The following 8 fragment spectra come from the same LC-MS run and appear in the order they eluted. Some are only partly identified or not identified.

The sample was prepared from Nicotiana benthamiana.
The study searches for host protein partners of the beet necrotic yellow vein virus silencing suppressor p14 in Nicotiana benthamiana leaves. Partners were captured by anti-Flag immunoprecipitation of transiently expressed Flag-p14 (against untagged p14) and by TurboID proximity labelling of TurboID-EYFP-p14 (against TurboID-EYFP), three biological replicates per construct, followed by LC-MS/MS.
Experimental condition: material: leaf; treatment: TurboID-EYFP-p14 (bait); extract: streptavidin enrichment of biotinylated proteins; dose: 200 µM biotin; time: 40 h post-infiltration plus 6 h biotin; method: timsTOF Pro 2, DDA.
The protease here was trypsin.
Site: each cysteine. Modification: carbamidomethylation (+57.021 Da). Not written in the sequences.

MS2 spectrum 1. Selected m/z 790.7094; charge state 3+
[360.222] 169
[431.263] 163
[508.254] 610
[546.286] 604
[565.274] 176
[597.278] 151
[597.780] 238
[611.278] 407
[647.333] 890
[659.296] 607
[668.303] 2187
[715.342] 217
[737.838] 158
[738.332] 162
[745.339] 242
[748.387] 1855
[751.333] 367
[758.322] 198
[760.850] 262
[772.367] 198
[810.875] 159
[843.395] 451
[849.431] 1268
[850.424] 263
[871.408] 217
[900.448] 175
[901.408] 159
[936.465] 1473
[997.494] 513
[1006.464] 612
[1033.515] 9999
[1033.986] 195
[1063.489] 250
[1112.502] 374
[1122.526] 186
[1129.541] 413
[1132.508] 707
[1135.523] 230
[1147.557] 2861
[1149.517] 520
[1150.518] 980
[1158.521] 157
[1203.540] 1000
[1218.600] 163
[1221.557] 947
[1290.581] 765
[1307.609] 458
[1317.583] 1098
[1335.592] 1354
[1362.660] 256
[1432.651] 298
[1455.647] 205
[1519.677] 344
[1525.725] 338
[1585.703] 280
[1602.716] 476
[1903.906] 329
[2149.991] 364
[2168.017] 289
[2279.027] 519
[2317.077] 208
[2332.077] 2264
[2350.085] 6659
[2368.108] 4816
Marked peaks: 1033.515 y11, 1147.557 y12, 748.387 y8, 936.465 y10, 849.431 y9, 647.333 y7, 508.254 y11-H2O^2, 546.286 y6, 1149.517 y22^2, 1129.541 y12-H2O, 1525.725 y16, 760.850 b14^2, 1362.660 y15, 715.342 b6, 565.274 y12-H2O^2, 360.222 y4, 431.263 y5, 1218.600 y13
Assignment: AETYLHEYGSANPSTTTDAAAAK picked at isotope +1
Est. probability: 99%
Molecular formula: C101H153N27O39

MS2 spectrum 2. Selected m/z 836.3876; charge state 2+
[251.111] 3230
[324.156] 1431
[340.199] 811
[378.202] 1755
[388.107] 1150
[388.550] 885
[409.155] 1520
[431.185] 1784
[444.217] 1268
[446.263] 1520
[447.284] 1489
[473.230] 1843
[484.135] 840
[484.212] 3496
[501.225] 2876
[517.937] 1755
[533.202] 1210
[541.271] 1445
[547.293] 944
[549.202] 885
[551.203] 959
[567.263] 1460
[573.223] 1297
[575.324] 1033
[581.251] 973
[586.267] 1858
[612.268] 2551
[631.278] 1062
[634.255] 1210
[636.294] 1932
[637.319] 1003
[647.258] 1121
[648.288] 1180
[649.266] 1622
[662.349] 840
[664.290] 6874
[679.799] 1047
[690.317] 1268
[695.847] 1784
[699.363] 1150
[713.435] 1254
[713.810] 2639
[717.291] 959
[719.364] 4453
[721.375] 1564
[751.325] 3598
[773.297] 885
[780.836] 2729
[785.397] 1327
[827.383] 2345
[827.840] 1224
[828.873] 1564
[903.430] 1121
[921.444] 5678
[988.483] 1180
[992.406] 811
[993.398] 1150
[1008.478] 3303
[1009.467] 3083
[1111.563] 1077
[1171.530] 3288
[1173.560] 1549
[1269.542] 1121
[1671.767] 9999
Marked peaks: 664.290 b6, 921.444 y8, 719.364 y7, 751.325 b7, 484.212 b5-NH3, 1008.478 y9, 1171.530 y10, 501.225 b5, 713.810 y13-NH3^2, 827.383 precursor-H2O^2, 636.294 a6, 586.267 y10^2, 993.398 b9-NH3, 647.258 b6-NH3, 903.430 y8-H2O, 575.324 y5, 662.349 y6, 992.406 b9-H2O
Assignment: LDTGNYSW(+15.99)GSEAVTR
Est. probability: 40%

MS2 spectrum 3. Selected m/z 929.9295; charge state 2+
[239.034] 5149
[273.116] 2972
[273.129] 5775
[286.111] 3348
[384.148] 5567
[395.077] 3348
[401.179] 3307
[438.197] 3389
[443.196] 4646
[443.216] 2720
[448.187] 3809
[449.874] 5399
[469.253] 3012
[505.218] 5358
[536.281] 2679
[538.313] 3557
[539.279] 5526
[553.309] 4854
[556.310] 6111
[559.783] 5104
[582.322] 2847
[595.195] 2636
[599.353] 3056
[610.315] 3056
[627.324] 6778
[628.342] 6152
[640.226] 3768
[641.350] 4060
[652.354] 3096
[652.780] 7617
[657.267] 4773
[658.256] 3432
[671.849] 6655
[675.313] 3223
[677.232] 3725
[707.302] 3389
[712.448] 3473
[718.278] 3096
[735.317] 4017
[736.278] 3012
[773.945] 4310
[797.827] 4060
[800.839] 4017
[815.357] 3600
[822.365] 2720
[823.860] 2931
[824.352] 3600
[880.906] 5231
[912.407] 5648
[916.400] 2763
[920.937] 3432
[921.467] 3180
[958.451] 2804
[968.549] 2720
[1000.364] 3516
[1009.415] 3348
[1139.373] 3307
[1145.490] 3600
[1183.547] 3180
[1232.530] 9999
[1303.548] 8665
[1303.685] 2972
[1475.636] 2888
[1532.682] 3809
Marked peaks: 1232.530 b14, 1303.548 y13, 627.324 y5, 556.310 b6, 539.279 b6-NH3, 815.357 y17-NH3^2, 1145.490 y11, 920.937 precursor-H2O^2, 610.315 b7-NH3, 469.253 y3, 823.860 y17^2, 1475.636 y15, 916.400 y8
Assignment: VLGNTAASGDGSSN(+0.98)GTFFR
Est. probability: 75%

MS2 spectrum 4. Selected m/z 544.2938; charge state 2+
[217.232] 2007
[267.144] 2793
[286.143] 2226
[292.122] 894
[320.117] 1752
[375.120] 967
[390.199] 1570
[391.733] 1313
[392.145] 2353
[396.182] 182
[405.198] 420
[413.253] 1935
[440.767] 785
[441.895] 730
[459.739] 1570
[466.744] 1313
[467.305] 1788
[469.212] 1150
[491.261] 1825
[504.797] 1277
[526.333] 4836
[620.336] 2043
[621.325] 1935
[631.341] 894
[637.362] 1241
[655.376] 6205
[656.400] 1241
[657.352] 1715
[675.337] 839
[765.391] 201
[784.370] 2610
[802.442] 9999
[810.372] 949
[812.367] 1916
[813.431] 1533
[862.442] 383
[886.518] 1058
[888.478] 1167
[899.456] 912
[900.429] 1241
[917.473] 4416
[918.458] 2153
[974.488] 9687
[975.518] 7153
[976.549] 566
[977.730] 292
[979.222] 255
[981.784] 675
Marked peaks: 802.442 y6, 974.488 y8, 655.376 y5, 526.333 y4, 917.473 y7, 267.144 int LH(+15.99), 392.145 int DFE, 286.143 b3, 413.253 y3, 390.199 int FEL, 637.362 y5-H2O, 900.429 y7-NH3, 810.372 b7-H2O, 899.456 y7-H2O, 675.337 b6
Assignment: IGDFELH(+15.99)LK
Est. probability: 35%

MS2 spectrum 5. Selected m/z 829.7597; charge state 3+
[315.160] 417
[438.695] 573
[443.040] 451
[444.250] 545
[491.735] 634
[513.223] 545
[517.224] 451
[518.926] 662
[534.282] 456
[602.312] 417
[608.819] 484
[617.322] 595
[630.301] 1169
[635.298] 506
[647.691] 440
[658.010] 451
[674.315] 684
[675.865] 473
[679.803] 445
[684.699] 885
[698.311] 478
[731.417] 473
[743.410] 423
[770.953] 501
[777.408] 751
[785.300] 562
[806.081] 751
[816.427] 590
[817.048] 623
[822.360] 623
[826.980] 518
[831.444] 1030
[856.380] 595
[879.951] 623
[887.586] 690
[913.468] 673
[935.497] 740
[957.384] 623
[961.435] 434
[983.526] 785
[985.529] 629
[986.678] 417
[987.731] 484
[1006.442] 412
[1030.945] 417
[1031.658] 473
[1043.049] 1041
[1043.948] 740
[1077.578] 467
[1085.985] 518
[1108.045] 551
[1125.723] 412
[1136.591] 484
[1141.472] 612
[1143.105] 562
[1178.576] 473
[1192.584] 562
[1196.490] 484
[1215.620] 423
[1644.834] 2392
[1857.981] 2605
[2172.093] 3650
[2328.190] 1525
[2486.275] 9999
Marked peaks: 2486.275 precursor, 2172.093 y19, 1644.834 y14, 2328.190 y21, 630.301 b7, 1043.049 y18^2, 983.526 b19-NH3^2, 935.497 b18^2, 985.529 y17^2, 617.322 y5, 517.224 b6, 1215.620 y10, 315.160 b4, 602.312 a7
Assignment: ASGVSDILVDQSVDKNQLIDDVR picked at isotope +1
Est. probability: 85%
Molecular formula: C104H176N30O40

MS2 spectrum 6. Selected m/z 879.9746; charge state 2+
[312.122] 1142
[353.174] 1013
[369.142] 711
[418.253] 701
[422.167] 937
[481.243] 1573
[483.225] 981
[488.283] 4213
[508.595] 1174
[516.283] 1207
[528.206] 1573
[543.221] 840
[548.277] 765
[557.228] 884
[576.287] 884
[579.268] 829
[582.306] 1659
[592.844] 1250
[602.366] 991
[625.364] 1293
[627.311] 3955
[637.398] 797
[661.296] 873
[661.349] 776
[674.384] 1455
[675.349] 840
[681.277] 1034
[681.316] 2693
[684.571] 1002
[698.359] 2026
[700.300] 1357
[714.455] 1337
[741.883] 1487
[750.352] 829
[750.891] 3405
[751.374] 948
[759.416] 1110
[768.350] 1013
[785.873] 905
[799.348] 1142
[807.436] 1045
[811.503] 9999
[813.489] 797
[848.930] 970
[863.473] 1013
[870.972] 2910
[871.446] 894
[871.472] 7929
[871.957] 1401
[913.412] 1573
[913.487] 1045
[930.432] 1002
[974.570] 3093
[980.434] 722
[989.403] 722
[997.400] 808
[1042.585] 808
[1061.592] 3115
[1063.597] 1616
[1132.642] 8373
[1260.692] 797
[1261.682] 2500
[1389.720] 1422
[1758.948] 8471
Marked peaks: no ion series assigned
Assignment: unidentified

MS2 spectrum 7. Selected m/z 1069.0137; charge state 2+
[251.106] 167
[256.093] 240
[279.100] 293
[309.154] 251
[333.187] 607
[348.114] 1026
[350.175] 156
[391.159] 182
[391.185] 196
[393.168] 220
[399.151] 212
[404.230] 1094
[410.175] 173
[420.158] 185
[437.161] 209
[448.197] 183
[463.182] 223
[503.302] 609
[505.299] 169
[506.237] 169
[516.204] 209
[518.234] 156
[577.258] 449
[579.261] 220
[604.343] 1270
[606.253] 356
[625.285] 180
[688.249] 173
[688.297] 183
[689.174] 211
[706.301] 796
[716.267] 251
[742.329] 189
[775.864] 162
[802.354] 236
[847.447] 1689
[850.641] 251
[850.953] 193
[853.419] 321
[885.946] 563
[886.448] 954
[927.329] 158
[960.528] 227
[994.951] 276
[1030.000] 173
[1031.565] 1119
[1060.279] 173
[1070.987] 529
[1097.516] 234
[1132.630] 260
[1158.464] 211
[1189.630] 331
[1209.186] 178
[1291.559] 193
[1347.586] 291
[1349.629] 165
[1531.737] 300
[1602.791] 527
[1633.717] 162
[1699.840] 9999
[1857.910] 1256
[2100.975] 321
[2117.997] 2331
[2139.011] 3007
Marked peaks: 847.447 y7, 1857.910 b16-H2O, 960.528 y8
Assignment: DVM(+15.99)QWLADSN(+0.98)LLEMIVDK
Est. probability: 20%
Other contenders: M(+15.99)SGPGATVDDIERTVTLSDR picked at isotope +1 - 20%; DVM(+15.99)Q(+0.98)WLADSNLLEMIVDK - 10%; DVM(+15.99)QWLADSNLLEMIVDK picked at isotope +1 - 5%

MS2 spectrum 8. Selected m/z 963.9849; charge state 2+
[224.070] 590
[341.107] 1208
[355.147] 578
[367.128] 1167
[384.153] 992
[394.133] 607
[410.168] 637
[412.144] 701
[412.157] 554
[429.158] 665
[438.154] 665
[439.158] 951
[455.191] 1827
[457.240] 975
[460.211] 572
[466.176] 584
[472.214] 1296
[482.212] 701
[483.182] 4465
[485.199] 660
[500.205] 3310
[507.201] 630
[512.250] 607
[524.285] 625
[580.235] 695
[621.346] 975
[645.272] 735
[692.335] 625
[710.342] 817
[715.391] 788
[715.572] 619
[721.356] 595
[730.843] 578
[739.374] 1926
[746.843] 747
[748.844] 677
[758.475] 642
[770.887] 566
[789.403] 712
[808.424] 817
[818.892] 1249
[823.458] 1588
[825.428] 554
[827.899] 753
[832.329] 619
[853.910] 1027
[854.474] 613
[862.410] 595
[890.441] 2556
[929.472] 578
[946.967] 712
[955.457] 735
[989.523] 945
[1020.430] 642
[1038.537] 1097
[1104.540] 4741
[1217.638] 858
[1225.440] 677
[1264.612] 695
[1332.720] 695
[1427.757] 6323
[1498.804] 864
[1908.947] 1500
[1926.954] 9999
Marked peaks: 1926.954 precursor, 1427.757 y12, 1104.540 y9, 483.182 b6-NH3, 500.205 b6, 890.441 y7, 472.214 a6, 341.107 b4-NH3, 457.240 y3, 989.523 y8, 1498.804 y13, 1217.638 y10, 710.342 b8, 955.457 precursor-NH3^2, 789.403 y6, 412.144 b5-NH3, 580.235 b7-NH3, 692.335 b8-H2O
Assignment: AN(+0.98)NGAAPLIDVTQFGYFK
Est. probability: 45%
Other contenders: ANN(+0.98)GAAPLIDVTQFGYFK - 45%
These differ only in where the modification sits.